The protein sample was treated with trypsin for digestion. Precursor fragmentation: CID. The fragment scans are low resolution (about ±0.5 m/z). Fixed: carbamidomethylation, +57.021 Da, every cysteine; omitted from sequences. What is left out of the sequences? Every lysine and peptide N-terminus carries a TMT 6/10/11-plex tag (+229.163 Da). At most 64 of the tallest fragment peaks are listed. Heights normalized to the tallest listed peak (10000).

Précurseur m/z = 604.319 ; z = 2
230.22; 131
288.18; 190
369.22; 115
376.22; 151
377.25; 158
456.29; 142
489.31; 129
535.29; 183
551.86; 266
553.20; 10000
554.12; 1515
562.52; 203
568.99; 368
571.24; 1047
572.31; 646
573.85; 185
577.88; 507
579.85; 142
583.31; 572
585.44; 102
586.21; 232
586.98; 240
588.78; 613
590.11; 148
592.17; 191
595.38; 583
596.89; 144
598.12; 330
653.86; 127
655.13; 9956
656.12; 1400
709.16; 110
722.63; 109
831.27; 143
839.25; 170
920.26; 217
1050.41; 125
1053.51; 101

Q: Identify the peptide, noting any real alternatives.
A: FYDPSPPR
Confidence in the match: good, 90%
Competing matches: none

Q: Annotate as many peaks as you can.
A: 553.20: y5, 554.12: y5 iso1, 595.38: p-18^2+, 655.13: b3, 656.12: b3 iso1

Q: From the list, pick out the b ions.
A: b3.

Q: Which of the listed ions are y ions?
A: y5.

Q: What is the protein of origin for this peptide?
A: Girdin (Ccdc88a, Q5SNZ0), residues 1383 to 1390; the same sequence is also encoded elsewhere (other genes: 1).